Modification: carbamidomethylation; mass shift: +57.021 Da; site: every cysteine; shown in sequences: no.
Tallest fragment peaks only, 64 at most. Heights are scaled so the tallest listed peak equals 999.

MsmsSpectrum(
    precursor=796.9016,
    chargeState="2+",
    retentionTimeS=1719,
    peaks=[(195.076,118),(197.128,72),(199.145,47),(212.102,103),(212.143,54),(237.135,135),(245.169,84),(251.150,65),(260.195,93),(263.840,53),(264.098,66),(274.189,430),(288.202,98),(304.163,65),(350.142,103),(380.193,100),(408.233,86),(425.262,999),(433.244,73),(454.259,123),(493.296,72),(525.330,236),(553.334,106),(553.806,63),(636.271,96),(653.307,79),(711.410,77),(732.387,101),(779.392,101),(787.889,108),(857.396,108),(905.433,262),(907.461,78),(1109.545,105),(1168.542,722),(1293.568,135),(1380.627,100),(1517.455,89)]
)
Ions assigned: 288.20 (y2 +LR), 425.26 (y3 +H), 857.40 (y7), 732.39 (y12++), 380.19 (b3 +EIH), 1168.54 (b10), 653.31 (b11++ +H), 408.23 (y3-NH3), 1109.55 (y9-NH3), 787.89 (prec-H2O++), 251.15 (int(IH))
Top hit: EIHSLRGEMDHLR (confidence 0.90)
Modifications: none; Monoisotopic mass: 1591.7889 Da; Precursor error: -0.2 ppm; Explained intensity: 46%; Bonds covered: 5 of 12; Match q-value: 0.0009; Neutral mass: 1591.789 Da

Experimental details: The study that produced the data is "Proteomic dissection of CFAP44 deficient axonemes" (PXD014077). Origin (species): Leishmania mexicana MHOM/GT/2001/U1103. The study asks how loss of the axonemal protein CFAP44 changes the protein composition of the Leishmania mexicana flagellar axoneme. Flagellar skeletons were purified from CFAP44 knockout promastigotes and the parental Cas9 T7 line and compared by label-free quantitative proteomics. The proteins underwent trypsin digestion. Acquisition details: instrument Q Exactive, fragmentation HCD.